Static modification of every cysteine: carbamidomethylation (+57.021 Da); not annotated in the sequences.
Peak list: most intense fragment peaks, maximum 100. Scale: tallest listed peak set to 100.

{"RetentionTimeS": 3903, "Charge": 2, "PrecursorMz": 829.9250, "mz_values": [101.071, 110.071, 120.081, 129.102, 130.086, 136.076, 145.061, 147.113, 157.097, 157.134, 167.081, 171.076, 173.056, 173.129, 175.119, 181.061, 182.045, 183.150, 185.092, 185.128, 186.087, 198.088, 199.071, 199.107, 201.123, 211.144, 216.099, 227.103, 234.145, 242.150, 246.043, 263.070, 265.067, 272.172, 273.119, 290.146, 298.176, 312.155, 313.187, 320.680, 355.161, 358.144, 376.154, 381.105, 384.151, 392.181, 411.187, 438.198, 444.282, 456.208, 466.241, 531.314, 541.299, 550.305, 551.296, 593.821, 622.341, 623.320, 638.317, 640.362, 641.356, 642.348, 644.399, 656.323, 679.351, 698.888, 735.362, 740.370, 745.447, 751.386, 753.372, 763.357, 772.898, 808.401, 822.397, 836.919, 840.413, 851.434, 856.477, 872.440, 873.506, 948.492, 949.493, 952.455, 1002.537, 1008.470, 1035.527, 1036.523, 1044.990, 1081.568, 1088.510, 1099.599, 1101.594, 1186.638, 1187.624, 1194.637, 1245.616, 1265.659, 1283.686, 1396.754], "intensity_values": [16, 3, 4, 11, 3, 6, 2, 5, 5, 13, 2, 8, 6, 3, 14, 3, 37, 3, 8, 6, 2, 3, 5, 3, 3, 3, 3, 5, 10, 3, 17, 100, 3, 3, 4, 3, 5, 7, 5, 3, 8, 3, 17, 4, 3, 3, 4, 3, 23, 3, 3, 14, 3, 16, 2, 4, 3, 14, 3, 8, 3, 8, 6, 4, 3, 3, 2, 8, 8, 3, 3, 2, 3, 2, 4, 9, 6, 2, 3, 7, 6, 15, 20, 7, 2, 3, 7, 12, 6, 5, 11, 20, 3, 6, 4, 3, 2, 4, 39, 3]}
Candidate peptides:
  DM[+15.9949]LPSPEQTLSPLSK | 99%
Monoisotopic mass: 1657.8233 Da; Precursor error: +7.3 ppm; Explained intensity: 52%; Cleavages seen: 11 of 14; Protein: Cordon-bleu protein-like 1 (COBLL1, Q53SF7); Protein's organism: Homo sapiens; Precursor neutral mass: 1657.835 Da; Stretches of unproven order: D1-M2, P6-E7, P12-L13
Peaks accounted for:
263.070: b2
1283.686: y12
444.282: y4
1099.599: y10
376.154: b3
101.071: imm. Q
550.305: y10²⁺
531.314: y5
129.102: y1-H2O
234.145: y2
355.161: PEQ internal
642.348: y12²⁺
745.447: y7
185.092: PS internal
312.155: b3-CH4SO
1186.638: y11
644.399: y6
873.506: y8
227.103: PE internal
147.113: y1
157.097: PS-CO internal
199.071: b2-CH4SO
298.176: LPS internal
656.323: PEQTLS internal
411.187: PSPE internal
593.821: y11²⁺
211.144: LP internal
698.888: y13²⁺
183.150: LP-CO internal
199.107: PE-CO internal
201.123: LS internal
173.129: LS-CO internal
541.299: y10-H2O²⁺
456.208: PEQT internal
358.144: b3-H2O
856.477: y8-NH3
130.086: y1-NH3
167.081: PS-H2O internal

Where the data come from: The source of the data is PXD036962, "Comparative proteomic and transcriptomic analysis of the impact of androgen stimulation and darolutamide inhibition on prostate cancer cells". Sampled organism(s): Homo sapiens. Conditions of this sample: strain: VCaP; material: prostate cancer cell line. The proteins had been digested by trypsin. The fragmentation method was HCD, and the measurements were made on Q Exactive Plus.